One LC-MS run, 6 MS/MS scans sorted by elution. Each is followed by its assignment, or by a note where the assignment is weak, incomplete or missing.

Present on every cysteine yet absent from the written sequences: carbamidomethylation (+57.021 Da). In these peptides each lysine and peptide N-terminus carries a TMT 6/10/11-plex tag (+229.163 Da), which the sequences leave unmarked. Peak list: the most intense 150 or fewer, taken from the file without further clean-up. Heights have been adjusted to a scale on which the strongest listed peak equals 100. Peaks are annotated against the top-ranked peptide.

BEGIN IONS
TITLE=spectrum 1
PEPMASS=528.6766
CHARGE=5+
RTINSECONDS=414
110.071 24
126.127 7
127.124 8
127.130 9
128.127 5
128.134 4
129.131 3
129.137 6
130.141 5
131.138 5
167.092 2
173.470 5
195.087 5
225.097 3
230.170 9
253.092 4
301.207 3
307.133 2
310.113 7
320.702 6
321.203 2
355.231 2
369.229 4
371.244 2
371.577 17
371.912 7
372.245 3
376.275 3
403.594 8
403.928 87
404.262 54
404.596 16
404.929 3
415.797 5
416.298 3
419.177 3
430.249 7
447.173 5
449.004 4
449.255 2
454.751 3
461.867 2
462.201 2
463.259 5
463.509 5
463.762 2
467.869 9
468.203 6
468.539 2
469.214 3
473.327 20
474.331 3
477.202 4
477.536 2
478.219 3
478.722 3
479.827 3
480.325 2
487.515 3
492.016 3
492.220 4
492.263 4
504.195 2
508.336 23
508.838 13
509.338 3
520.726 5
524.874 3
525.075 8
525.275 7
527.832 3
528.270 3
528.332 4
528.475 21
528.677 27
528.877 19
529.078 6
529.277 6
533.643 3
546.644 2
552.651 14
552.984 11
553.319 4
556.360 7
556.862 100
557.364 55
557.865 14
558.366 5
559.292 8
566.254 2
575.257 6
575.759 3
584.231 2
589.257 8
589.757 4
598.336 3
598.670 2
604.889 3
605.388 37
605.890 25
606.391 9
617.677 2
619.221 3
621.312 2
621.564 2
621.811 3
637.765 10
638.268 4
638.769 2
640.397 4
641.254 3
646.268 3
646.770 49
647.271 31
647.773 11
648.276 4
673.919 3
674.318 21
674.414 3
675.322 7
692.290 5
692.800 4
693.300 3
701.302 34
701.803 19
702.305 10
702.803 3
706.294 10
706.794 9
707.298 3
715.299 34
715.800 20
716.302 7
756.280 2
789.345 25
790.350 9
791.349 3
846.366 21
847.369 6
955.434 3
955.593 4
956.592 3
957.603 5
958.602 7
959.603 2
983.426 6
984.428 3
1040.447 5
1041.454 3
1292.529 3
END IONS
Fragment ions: 376.275 (y1 +K), 473.327 (y2 +P), 415.797 (y3++ +K), 479.827 (y4++ +Q), 508.336 (y5++ +G), 556.862 (y6++ +P), 371.577 (y6+++), 605.388 (y7++ +P), 403.928 (y7+++), 673.919 (y8++ +H), 533.643 (y10+++ +HD), 552.651 (y11+++ +G), 598.336 (y12+++ +H), 301.207 (b1 +A), 430.249 (b2 +E), 559.292 (b3 +E), 674.318 (b4 +D), 789.345 (b5 +D), 846.366 (b6 +G), 983.426 (b7 +H), 492.220 (b7++), 1040.447 (b8 +G), 520.726 (b8++), 589.257 (b9++ +H), 1292.529 (b10 +D), 646.770 (b10++), 715.299 (b11++ +H), 477.202 (b11+++), 637.765 (b10-H2O++), 706.294 (b11-H2O++), 955.434 (a7), 524.874 (parent-H2O^5), 525.075 (parent-NH3^5), 528.475 (parent^5), 167.092 (int(GH-CO)), 195.087 (int(GH)), 225.097 (int(HD-CO)), 253.092 (int(HD)), 310.113 (int(DGH)), 447.173 (int(HGHD)), 640.397 (int(PGQK)), 110.071 (immonium H), 230.170 (tag ion), 126.127 (reporter ion), 127.124 (reporter ion), 127.130 (reporter ion), 128.127 (reporter ion), 128.134 (reporter ion), 129.131 (reporter ion), 129.137 (reporter ion), 130.141 (reporter ion), 131.138 (reporter ion), 371.912 (y6+++ isotope), 372.245 (y6+++ 2nd isotope), 404.262 (y7+++ isotope), 404.596 (y7+++ 2nd isotope), 404.929 (y7+++ 3rd isotope), 416.298 (y3++ isotope), 474.331 (y2 isotope), 477.536 (b11+++ isotope), 480.325 (y4++ isotope), 508.838 (y5++ isotope), 509.338 (y5++ 2nd isotope), 525.275 (parent-NH3^5 isotope), 528.677 (parent^5 isotope), 528.877 (parent^5 2nd isotope), 529.078 (parent^5 3rd isotope), 552.984 (y11+++ isotope), 553.319 (y11+++ 2nd isotope), 557.364 (y6++ isotope), 557.865 (y6++ 2nd isotope), 558.366 (y6++ 3rd isotope), 589.757 (b9++ isotope), 598.670 (y12+++ isotope), 605.890 (y7++ isotope), 606.391 (y7++ 2nd isotope), 638.268 (b10-H2O++ isotope), 638.769 (b10-H2O++ 2nd isotope), 647.271 (b10++ isotope), 647.773 (b10++ 2nd isotope), 648.276 (b10++ 3rd isotope), 675.322 (b4 isotope), 706.794 (b11-H2O++ isotope), 707.298 (b11-H2O++ 2nd isotope), 715.800 (b11++ isotope), 716.302 (b11++ 2nd isotope), 790.350 (b5 isotope), 791.349 (b5 2nd isotope), 847.369 (b6 isotope), 984.428 (b7 isotope), 1041.454 (b8 isotope)
Potential peptides:
1. AEEDDGHGHDHPPGQKPK as its M+1 isotope (high)
Cleavages seen: 17 of 17
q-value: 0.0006
Neutral mass: 2638.347 Da (M+1 peak)

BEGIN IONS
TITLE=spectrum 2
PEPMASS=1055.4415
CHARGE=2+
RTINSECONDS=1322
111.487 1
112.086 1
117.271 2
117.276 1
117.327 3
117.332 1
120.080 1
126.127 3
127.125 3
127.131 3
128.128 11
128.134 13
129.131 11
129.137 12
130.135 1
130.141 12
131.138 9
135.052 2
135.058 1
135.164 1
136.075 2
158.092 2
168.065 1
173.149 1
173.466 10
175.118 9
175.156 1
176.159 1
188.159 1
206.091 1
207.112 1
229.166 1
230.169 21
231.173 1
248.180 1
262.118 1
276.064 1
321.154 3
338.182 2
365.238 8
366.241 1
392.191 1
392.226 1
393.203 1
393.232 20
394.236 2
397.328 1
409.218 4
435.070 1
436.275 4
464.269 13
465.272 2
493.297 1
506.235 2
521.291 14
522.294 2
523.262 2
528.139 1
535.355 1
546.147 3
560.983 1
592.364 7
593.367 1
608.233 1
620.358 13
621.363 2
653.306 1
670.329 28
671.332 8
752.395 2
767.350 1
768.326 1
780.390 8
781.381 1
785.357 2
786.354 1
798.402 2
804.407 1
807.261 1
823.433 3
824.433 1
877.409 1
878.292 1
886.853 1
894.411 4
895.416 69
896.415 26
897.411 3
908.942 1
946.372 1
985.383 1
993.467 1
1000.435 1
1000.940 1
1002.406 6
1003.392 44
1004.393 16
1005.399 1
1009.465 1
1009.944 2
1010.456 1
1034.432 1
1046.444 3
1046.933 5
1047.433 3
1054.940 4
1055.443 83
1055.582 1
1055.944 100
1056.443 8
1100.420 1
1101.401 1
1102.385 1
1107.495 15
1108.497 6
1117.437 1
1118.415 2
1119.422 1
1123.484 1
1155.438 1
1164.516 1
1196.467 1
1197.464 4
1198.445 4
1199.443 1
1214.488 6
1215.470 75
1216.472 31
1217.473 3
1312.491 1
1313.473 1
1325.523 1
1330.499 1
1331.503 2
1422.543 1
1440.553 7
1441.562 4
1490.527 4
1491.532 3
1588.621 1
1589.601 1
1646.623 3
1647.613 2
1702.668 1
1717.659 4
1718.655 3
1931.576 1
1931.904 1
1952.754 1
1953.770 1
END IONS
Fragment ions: none
Potential peptides: no reliable match
Neutral mass: 2108.868 Da

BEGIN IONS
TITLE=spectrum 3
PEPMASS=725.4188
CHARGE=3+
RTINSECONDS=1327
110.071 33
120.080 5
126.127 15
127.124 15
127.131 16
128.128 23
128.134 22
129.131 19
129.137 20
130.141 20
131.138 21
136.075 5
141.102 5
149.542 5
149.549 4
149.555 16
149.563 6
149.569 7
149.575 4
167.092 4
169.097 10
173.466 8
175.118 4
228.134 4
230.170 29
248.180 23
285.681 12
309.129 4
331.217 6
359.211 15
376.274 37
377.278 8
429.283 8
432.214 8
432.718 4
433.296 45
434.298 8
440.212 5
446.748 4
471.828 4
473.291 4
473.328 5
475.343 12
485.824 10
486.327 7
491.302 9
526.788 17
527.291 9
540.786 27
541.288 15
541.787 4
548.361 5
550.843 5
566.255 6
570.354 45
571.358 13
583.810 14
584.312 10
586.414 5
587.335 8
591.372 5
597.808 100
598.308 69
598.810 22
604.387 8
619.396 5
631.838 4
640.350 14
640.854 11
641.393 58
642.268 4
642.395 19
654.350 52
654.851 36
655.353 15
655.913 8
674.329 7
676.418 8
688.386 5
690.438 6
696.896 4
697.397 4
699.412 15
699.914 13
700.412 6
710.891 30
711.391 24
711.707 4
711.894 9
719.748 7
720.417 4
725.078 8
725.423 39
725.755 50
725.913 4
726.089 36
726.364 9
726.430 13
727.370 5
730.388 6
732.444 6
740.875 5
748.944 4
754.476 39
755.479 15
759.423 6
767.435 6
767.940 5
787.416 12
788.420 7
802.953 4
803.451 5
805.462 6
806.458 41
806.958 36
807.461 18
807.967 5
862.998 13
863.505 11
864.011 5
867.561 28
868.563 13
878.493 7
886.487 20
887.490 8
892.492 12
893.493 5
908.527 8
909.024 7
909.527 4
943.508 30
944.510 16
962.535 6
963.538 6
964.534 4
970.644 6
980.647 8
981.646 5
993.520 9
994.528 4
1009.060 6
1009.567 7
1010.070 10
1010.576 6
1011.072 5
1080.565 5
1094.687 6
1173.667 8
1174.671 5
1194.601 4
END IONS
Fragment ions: 376.274 (y1 +K), 433.296 (y2 +G), 570.354 (y3 +H), 285.681 (y3++), 641.393 (y4 +A), 754.476 (y5 +I), 867.561 (y6 +L), 980.647 (y7 +I), 1094.687 (y8 +N), 908.527 (y14++), 359.211 (b1 +E), 674.329 (b3 +PW[+31.9898]), 787.416 (b4 +I), 886.487 (b5 +V), 943.508 (b6 +G), 1080.565 (b7 +H), 540.786 (b7++), 1194.601 (b8 +N), 597.808 (b8++), 654.350 (b9++ +I), 710.891 (b10++ +L), 767.435 (b11++ +I), 802.953 (b12++ +A), 331.217 (a1), 759.423 (a4), 719.748 (parent-NH3+++), 725.423 (parent+++), 228.134 (int(NI)), 309.129 (int(GHN)), 110.071 (immonium H), 230.170 (tag ion), 126.127 (reporter ion), 127.124 (reporter ion), 127.131 (reporter ion), 128.128 (reporter ion), 128.134 (reporter ion), 129.131 (reporter ion), 129.137 (reporter ion), 130.141 (reporter ion), 131.138 (reporter ion), 377.278 (y1 isotope), 434.298 (y2 isotope), 541.288 (b7++ isotope), 541.787 (b7++ 2nd isotope), 571.358 (y3 isotope), 598.308 (b8++ isotope), 598.810 (b8++ 2nd isotope), 642.395 (y4 isotope), 654.851 (b9++ isotope), 655.353 (b9++ 2nd isotope), 711.391 (b10++ isotope), 711.894 (b10++ 2nd isotope), 725.755 (parent+++ isotope), 726.089 (parent+++ 2nd isotope), 726.430 (parent+++ 3rd isotope), 755.479 (y5 isotope), 767.940 (b11++ isotope), 788.420 (b4 isotope), 803.451 (b12++ isotope), 868.563 (y6 isotope), 887.490 (b5 isotope), 909.024 (y14++ isotope), 909.527 (y14++ 2nd isotope), 944.510 (b6 isotope), 981.646 (y7 isotope)
Potential peptides:
1. EPW[+31.9898]IVGHNILIAHGK (fairly high)
Cleavages seen: 13 of 14
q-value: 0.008
Neutral mass: 2173.235 Da

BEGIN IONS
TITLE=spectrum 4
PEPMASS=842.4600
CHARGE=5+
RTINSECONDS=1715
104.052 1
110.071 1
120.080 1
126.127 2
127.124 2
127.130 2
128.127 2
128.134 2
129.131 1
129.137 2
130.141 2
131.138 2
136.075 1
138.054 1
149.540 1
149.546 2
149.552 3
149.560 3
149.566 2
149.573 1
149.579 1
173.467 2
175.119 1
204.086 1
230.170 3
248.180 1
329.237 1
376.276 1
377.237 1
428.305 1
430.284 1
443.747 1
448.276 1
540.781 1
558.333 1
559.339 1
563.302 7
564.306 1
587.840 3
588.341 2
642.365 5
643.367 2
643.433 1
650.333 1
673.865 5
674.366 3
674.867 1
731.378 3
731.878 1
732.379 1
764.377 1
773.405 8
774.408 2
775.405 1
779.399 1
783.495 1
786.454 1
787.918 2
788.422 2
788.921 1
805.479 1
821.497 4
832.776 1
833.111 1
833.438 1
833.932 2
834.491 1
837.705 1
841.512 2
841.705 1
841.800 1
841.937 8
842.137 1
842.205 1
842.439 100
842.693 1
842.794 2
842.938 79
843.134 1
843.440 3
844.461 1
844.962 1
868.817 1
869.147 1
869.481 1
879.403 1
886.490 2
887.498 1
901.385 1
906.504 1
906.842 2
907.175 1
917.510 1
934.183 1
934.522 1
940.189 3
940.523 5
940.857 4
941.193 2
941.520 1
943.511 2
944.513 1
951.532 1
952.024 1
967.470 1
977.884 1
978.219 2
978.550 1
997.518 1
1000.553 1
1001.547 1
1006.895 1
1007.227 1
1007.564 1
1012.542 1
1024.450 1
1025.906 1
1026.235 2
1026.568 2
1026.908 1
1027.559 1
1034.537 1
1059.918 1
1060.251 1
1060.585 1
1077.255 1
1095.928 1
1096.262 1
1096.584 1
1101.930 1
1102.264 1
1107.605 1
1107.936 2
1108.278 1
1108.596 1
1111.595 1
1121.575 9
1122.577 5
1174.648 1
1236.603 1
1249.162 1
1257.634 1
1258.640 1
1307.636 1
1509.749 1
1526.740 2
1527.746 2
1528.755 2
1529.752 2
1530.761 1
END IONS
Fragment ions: 175.119 (y1 +R), 558.333 (y5), 587.840 (y9++), 673.865 (y11++ +GD), 731.378 (y12++ +N[+0.9840]), 787.918 (y13++ +L), 844.461 (y14++ +I), 951.532 (y16++ +TI), 868.817 (y20+++), 906.504 (y21+++ +I), 940.189 (y22+++ +T), 977.884 (y23+++ +I), 1006.895 (y24+++ +S), 1025.906 (y25+++ +G), 1107.605 (y28+++ +GST), 329.237 (b1 +V), 430.284 (b2 +T), 642.365 (b4 +PD), 773.405 (b5 +M), 886.490 (b6 +L), 943.511 (b7 +G), 779.399 (y13-NH3++), 1257.634 (b11-H2O), 104.052 (immonium M), 230.170 (tag ion), 126.127 (reporter ion), 127.124 (reporter ion), 127.130 (reporter ion), 128.127 (reporter ion), 128.134 (reporter ion), 129.131 (reporter ion), 129.137 (reporter ion), 130.141 (reporter ion), 131.138 (reporter ion), 559.339 (y5 isotope), 588.341 (y9++ isotope), 643.367 (b4 isotope), 674.366 (y11++ isotope), 674.867 (y11++ 2nd isotope), 731.878 (y12++ isotope), 732.379 (y12++ 2nd isotope), 774.408 (b5 isotope), 775.405 (b5 2nd isotope), 788.422 (y13++ isotope), 788.921 (y13++ 2nd isotope), 844.962 (y14++ isotope), 869.147 (y20+++ isotope), 869.481 (y20+++ 2nd isotope), 887.498 (b6 isotope), 906.842 (y21+++ isotope), 907.175 (y21+++ 2nd isotope), 940.523 (y22+++ isotope), 940.857 (y22+++ 2nd isotope), 941.193 (y22+++ 3rd isotope), 944.513 (b7 isotope), 978.219 (y23+++ isotope), 978.550 (y23+++ 2nd isotope), 1007.227 (y24+++ isotope), 1007.564 (y24+++ 2nd isotope), 1026.235 (y25+++ isotope), 1026.568 (y25+++ 2nd isotope), 1026.908 (y25+++ 3rd isotope), 1107.936 (y28+++ isotope), 1108.278 (y28+++ 2nd isotope), 1258.640 (b11-H2O isotope)
Potential peptides:
1. VTPDMLGSTGSITITKEDTIILN[+0.9840]GDGSKDAIAQR as its M+2 isotope (fairly high)
Cleavages seen: 20 of 33
Neutral mass: 4207.264 Da (M+2 peak)

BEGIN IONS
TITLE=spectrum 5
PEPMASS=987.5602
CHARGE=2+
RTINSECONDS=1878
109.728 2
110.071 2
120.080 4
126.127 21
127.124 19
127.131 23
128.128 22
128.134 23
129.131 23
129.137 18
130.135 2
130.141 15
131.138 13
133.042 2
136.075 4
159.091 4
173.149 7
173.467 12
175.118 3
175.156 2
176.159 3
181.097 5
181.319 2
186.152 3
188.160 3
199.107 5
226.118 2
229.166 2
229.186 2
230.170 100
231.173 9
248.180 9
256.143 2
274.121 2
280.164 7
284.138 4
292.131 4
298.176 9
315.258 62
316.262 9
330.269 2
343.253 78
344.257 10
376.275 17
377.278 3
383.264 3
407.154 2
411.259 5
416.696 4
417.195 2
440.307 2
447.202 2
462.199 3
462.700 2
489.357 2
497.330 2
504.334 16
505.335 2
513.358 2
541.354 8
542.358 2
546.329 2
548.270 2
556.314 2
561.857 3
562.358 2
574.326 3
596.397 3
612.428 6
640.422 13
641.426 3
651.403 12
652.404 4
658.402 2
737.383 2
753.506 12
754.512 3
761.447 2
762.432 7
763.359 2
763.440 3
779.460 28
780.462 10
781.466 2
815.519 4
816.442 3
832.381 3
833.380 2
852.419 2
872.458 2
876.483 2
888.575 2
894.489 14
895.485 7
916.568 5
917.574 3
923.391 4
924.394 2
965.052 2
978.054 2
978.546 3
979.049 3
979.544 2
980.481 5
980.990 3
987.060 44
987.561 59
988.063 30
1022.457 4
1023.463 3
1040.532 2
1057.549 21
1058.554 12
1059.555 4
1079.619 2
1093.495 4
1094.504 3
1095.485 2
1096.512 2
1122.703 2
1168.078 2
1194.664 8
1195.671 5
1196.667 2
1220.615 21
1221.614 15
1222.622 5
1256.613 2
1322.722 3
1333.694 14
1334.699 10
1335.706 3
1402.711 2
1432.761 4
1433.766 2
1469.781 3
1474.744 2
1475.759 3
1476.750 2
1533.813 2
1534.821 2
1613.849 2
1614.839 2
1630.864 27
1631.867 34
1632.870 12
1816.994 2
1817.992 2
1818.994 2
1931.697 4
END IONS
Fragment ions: 376.275 (y1 +K), 504.334 (y2 +Q), 651.403 (y3 +F), 779.460 (y4 +Q), 894.489 (y5 +D), 1057.549 (y6 +Y), 1220.615 (y7 +Y), 1333.694 (y8 +L), 1432.761 (y9 +V), 1533.813 (y10 +T), 1630.864 (y11 +P), 343.253 (b1 +I), 440.307 (b2 +P), 541.354 (b3 +T), 640.422 (b4 +V), 753.506 (b5 +L), 916.568 (b6 +Y), 1194.664 (b8 +YD), 1322.722 (b9 +Q), 1469.781 (b10 +F), 761.447 (y4-H2O), 762.432 (y4-NH3), 876.483 (y5-H2O), 1040.532 (y6-NH3), 1613.849 (y11-NH3), 315.258 (a1), 513.358 (a3), 612.428 (a4), 888.575 (a6), 978.054 (parent-H2O++), 978.546 (parent-NH3++), 987.060 (parent++), 181.097 (int(PT-H2O)), 199.107 (int(PT)), 280.164 (int(PTV-H2O)), 298.176 (int(PTV)), 407.154 (int(YDQ)), 411.259 (int(PTVL)), 574.326 (int(PTVLY)), 737.383 (int(PTVLYY)), 120.080 (immonium F), 136.075 (immonium Y), 230.170 (tag ion), 126.127 (reporter ion), 127.124 (reporter ion), 127.131 (reporter ion), 128.128 (reporter ion), 128.134 (reporter ion), 129.131 (reporter ion), 129.137 (reporter ion), 130.135 (reporter ion), 130.141 (reporter ion), 131.138 (reporter ion), 231.173 (tag ion isotope), 316.262 (a1 isotope), 344.257 (b1 isotope), 377.278 (y1 isotope), 505.335 (y2 isotope), 542.358 (b3 isotope), 641.426 (b4 isotope), 652.404 (y3 isotope), 754.512 (b5 isotope), 763.440 (y4-NH3 isotope), 780.462 (y4 isotope), 781.466 (y4 2nd isotope), 895.485 (y5 isotope), 917.574 (b6 isotope), 979.049 (parent-NH3++ isotope), 979.544 (parent-NH3++ 2nd isotope), 987.561 (parent++ isotope), 988.063 (parent++ 2nd isotope), 1058.554 (y6 isotope), 1059.555 (y6 2nd isotope), 1195.671 (b8 isotope), 1196.667 (b8 2nd isotope), 1221.614 (y7 isotope), 1222.622 (y7 2nd isotope), 1334.699 (y8 isotope), 1335.706 (y8 2nd isotope), 1433.766 (y9 isotope), 1534.821 (y10 isotope), 1614.839 (y11-NH3 isotope), 1631.867 (y11 isotope), 1632.870 (y11 2nd isotope)
Potential peptides:
1. IPTVLYYDQFQK as its M+1 isotope (high)
Cleavages seen: 11 of 11
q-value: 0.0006
Neutral mass: 1973.106 Da (M+1 peak)

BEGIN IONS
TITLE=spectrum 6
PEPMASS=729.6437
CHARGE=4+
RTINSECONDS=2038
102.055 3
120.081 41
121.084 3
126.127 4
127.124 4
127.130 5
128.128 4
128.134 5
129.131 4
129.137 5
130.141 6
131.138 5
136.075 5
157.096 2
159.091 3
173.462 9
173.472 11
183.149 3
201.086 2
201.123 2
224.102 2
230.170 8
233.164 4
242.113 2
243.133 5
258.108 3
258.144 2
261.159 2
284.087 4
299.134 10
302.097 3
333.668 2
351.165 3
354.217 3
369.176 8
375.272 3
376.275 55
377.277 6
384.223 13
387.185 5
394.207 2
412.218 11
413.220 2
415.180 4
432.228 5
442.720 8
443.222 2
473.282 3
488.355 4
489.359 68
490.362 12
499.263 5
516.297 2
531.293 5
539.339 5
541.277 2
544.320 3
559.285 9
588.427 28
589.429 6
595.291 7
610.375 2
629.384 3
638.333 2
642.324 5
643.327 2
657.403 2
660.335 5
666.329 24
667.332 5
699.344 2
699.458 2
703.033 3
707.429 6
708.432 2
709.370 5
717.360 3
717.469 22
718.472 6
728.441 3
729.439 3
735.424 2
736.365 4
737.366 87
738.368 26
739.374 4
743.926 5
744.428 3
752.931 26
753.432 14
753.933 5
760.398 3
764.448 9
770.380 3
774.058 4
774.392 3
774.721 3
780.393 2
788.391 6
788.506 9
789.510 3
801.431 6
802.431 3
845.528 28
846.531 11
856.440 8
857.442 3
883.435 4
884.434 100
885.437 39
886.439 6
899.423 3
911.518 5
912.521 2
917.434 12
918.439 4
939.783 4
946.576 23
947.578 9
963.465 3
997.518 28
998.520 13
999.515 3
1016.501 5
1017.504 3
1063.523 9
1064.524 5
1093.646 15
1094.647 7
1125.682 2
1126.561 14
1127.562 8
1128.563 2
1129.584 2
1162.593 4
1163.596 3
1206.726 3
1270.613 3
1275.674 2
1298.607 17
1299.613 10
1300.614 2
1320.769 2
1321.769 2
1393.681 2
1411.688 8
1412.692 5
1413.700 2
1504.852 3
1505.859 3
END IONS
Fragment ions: 376.275 (y1 +K), 489.359 (y2 +L), 588.427 (y3 +V), 717.469 (y4 +E), 788.506 (y5 +A), 845.528 (y6 +G), 946.576 (y7 +T), 1093.646 (y8 +F), 1206.726 (y9 +L), 1320.769 (y11 +GG), 1504.852 (y13 +PS), 752.931 (y13++), 432.228 (b2 +SD), 595.291 (b3 +Y), 666.329 (b4 +A), 737.366 (b5 +A), 884.434 (b6 +F), 997.518 (b7 +I), 1126.561 (b8 +E), 1298.607 (b10 +N[+0.9840]G), 1411.688 (b11 +I), 699.458 (y4-H2O), 743.926 (y13-H2O++), 1393.681 (b11-H2O), 638.333 (a4), 709.370 (a5), 856.440 (a6), 1270.613 (a10), 201.086 (int(AE)), 224.102 (int(PSG-H2O)), 233.164 (int(FI-CO)), 242.113 (int(PSG)), 243.133 (int(IE)), 258.108 (int(GAE)), 261.159 (int(FI)), 284.087 (int(EN[+0.9840]G-H2O)), 299.134 (int(PSGG)), 302.097 (int(EN[+0.9840]G)), 412.218 (int(PSGGL)), 415.180 (int(IEN[+0.9840]G)), 559.285 (int(PSGGLF)), 102.055 (immonium E), 120.081 (immonium F), 136.075 (immonium Y), 230.170 (tag ion), 126.127 (reporter ion), 127.124 (reporter ion), 127.130 (reporter ion), 128.128 (reporter ion), 128.134 (reporter ion), 129.131 (reporter ion), 129.137 (reporter ion), 130.141 (reporter ion), 131.138 (reporter ion), 121.084 (immonium F isotope), 377.277 (y1 isotope), 413.220 (int(PSGGL) isotope), 490.362 (y2 isotope), 589.429 (y3 isotope), 667.332 (b4 isotope), 718.472 (y4 isotope), 738.368 (b5 isotope), 739.374 (b5 2nd isotope), 744.428 (y13-H2O++ isotope), 753.432 (y13++ isotope), 753.933 (y13++ 2nd isotope), 789.510 (y5 isotope), 846.531 (y6 isotope), 857.442 (a6 isotope), 885.437 (b6 isotope), 886.439 (b6 2nd isotope), 947.578 (y7 isotope), 998.520 (b7 isotope), 999.515 (b7 2nd isotope), 1094.647 (y8 isotope), 1127.562 (b8 isotope), 1128.563 (b8 2nd isotope), 1299.613 (b10 isotope), 1300.614 (b10 2nd isotope), 1321.769 (y11 isotope), 1412.692 (b11 isotope), 1413.700 (b11 2nd isotope), 1505.859 (y13 isotope)
Potential peptides:
1. SDYAAFIEN[+0.9840]GIPSGGLFTGAEVLK (fairly high)
Cleavages seen: 19 of 23
Neutral mass: 2914.546 Da

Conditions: The sample analysed here came from Thermochaetoides thermophila. Protease for the digest: trypsin. How were the spectra acquired? On Q Exactive Plus, using HCD.